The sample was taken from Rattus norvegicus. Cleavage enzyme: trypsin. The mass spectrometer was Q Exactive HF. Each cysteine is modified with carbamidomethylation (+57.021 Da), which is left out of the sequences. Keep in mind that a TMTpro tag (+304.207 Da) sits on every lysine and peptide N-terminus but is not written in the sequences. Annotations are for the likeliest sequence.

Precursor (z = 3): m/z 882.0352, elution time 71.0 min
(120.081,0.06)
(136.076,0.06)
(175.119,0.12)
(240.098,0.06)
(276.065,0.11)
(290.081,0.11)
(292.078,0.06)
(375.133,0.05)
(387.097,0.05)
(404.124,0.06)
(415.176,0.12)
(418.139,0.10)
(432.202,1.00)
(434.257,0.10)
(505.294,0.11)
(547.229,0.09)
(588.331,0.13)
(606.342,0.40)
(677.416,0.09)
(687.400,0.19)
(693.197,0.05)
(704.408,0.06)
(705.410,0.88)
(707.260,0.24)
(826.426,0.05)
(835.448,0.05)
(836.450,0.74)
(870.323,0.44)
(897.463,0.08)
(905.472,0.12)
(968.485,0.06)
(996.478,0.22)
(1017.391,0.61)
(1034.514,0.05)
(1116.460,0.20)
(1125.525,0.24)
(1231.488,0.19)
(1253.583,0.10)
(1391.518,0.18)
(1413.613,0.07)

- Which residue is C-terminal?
  Arginine, symbol R.

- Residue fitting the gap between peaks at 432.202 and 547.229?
  The match is aspartate (D): gap 115.027, residue mass 115.027.

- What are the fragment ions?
  175.119 (y1), 432.202 (y3), 547.229 (y4), 707.260 (y5), 870.323 (y6), 1017.391 (y7), 1116.460 (y8), 1231.488 (y9), 1391.518 (y10), 434.257 (b1), 505.294 (b2), 606.342 (b3), 705.410 (b4), 836.450 (b5), 996.478 (b6), 1125.525 (b7), 1253.583 (b8), 1413.613 (b9), 415.176 (y3-NH3), 588.331 (b3-H2O), 687.400 (b4-H2O), 677.416 (a4), 968.485 (a6), 276.065 (internal-CD), 290.081 (internal-CE), 292.078 (internal-MC), 375.133 (internal-CDV), 404.124 (internal-QCD), 418.139 (internal-CEQ), 120.081 (imm F), 136.076 (imm Y)

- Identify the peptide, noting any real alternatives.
  EATVMCEQCDVFYCDPCR
Confidence: firm